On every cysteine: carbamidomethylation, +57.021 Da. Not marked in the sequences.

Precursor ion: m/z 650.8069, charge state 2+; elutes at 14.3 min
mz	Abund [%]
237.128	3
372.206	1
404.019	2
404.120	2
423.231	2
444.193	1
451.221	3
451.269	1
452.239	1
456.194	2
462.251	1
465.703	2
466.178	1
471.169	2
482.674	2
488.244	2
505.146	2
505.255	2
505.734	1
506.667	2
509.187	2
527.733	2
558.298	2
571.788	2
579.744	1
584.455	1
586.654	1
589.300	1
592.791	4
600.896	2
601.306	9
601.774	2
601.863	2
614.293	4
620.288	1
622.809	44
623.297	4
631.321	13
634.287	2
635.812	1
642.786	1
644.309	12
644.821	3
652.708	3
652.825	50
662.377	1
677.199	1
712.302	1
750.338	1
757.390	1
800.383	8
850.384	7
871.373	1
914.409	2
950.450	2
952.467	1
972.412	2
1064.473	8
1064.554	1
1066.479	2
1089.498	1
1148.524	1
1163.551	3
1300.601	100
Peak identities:
a4: 423.231
b4: 451.221
y6: 589.300
b6: 712.302
y8: 850.384
y10: 1064.473
y11: 1163.551
precursor: 1300.601
What it could be:
1. HVDVTCTGGQAR - 0.60
2. none of these - 0.40

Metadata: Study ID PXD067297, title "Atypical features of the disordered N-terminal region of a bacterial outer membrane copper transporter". Sample origin: Caulobacter vibrioides NA1000. Experimental condition: strain: NA1000; medium: PYE. The digest was prepared with trypsin. Spectra were acquired on timsTOF Pro.